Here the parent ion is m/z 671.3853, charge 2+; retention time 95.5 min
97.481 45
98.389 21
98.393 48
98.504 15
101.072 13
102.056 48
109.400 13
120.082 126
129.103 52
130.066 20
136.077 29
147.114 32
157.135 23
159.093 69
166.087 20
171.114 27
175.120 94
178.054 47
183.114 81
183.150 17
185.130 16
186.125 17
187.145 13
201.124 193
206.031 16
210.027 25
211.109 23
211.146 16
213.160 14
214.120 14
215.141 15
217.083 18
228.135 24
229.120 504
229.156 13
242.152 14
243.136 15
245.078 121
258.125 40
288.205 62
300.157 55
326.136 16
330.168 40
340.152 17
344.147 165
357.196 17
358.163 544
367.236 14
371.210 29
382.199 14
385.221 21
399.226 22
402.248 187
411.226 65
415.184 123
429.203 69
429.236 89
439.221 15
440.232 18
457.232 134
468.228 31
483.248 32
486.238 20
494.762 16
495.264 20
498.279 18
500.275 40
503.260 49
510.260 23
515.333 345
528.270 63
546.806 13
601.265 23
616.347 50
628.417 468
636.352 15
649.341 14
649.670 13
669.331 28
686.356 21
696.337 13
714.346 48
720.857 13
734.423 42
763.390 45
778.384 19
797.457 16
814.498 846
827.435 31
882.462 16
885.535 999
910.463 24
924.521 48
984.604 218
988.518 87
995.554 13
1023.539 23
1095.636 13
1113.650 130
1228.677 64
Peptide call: LDEVAWLLNLR
Match confidence: 0.99
Theoretical neutral mass: 1340.7452 Da
Explained intensity: 78%
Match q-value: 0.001
Precursor neutral mass: 1340.756 Da
Fragment annotation:
102.056	Imm-E
159.093	Imm-W
171.114	internal VA
175.120	y1
201.124	a2
211.109	b2-H2O
217.083	internal DE-CO
228.135	internal LN
229.120	b2
245.078	internal DE
258.125	internal AW
288.205	y2
300.157	internal EVA
326.136	internal DEV-H2O
330.168	a3
340.152	b3-H2O
344.147	internal DEV
357.196	internal VAW
358.163	b3
371.210	internal AWL
385.221	y3-NH3
402.248	y3
415.184	internal DEVA
429.236	a4
439.221	b4-H2O
457.232	b4
486.238	internal EVAW
500.275	a5
510.260	b5-H2O
515.333	y4
528.270	b5
628.417	y5
686.356	a6
696.337	b6-H2O
714.346	b6
814.498	y6
827.435	b7
885.535	y7
984.604	y8
1095.636	y9-H2O
1113.650	y9
1228.677	y10

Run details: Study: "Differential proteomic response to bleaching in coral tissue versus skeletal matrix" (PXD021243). Conditions of this sample: organism: Montipora capitata; material: skeletal matrix; treatment: non-bleached. The peptides result from digestion with trypsin. Instrument: Q Exactive (fragmentation by HCD).